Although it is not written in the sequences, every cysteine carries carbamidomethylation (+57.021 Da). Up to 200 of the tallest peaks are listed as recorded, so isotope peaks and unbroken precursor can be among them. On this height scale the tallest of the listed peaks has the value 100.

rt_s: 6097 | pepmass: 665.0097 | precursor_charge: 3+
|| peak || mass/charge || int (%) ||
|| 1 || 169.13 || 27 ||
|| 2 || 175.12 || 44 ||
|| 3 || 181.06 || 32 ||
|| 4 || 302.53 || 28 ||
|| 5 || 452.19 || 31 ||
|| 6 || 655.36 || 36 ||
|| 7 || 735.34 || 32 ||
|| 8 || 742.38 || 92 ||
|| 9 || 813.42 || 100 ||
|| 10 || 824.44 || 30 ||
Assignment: AAGHDISTLQSVASFFVSR
Chance of being right: 90%
Modifications: none
Calculated monoisotopic mass: 1992.0065 Da
Matched intensity: 74%
Bonds covered: 5 of 18
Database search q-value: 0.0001
Precursor neutral mass: 1992.007 Da
Order not fixed by the main ion series: A1-D5, I6-V12, F15-S18
Peak annotations:
y1: 175.12
b5: 452.19
y5: 655.36
b8-18: 735.34
y6: 742.38
y7: 813.42

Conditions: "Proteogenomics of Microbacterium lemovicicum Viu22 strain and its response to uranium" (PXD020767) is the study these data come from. The biological source of the sample is Microbacterium sp. LEw-1055. The digesting enzyme was trypsin. Instrument = Q Exactive HF.